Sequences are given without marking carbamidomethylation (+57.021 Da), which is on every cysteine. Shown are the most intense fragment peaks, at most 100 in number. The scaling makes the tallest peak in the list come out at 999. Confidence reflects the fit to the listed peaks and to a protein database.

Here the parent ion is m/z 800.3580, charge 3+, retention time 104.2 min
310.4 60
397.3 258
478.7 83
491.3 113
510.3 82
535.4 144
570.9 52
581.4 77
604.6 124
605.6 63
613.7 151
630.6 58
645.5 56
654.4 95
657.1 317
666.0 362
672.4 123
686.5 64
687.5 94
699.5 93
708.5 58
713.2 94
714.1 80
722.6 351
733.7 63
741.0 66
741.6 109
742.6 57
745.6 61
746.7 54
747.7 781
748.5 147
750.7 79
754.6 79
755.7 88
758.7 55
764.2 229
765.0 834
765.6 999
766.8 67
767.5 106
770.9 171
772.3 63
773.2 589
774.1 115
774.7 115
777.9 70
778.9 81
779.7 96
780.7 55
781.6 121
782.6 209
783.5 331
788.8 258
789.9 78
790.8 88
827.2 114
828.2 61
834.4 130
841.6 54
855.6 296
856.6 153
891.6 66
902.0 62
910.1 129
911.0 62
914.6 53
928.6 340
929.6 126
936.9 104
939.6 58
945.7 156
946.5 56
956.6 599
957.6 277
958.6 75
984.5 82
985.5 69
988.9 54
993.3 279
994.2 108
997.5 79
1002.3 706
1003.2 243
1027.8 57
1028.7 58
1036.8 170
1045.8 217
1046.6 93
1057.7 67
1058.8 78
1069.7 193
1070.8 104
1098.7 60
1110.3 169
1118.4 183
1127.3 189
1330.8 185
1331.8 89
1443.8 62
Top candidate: [Formyl]-SFSTFDKDTDSAITNCALSYK
Confidence: tentative
Fragment ions:
310.4: y2 +YK
397.3: y3 +S
510.3: y4 +L
581.4: y5 +A
741.6: y6 +C
855.6: y7 +N
1069.7: y9 +IT
535.4: y9++
570.9: y10++ +A
841.6: b7
1057.7: b9 +DT
630.6: b11++ +DS
1330.8: b12 +A
666.0: b12++
773.2: b14++ +IT
910.1: b16++ +NC
945.7: b17++ +A
1002.3: b18++ +L
1045.8: b19++ +S
1127.3: b20++ +Y
657.1: b12-H2O++
764.2: b14-H2O++
993.3: b18-H2O++
1036.8: b19-H2O++
1118.4: b20-H2O++
928.6: a8
722.6: y13++ or b13++
956.6: y8 or b8
742.6: y6 isotope
856.6: y7 isotope
1070.8: y9 isotope
1331.8: b12 isotope

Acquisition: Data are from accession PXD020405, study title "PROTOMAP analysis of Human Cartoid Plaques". Source organism: Homo sapiens. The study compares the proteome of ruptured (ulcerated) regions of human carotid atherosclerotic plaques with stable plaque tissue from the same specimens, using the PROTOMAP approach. Sample conditions: material: carotid atherosclerotic plaque tissue; clinical group: carotid atherosclerosis; method: SDS-PAGE in-gel tryptic digest, label-free LC-MS/MS; fraction: gel band 1. Protein cleavage by trypsin. Fragmentation was carried out by CID. Expect fragment mass errors of up to 0.5 m/z.